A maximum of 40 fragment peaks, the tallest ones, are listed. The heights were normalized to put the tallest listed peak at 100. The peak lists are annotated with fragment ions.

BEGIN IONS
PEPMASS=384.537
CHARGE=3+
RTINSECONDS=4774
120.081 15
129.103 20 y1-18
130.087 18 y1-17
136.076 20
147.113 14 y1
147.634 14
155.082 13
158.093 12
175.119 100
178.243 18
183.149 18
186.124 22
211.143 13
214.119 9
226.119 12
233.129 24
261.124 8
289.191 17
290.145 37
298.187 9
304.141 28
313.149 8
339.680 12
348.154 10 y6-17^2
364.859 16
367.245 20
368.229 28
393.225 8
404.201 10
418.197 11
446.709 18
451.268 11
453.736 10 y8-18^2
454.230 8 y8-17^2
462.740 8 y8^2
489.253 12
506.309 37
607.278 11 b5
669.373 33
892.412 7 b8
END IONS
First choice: NLLVEVEGLK, carrying a calcium ion in place of two protons (+37.947 Da) at an undetermined site
Estimated confidence: uncertain, 40%
Other possibilities: n/a
Measured neutral mass: 1150.589 Da

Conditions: Origin (species): Moorella thermoacetica ATCC 39073. Recorded for this sample: strain: ATCC 39073. Digestion protease: trypsin. Fragment spectra were generated by HCD and measured on Orbitrap Fusion Lumos.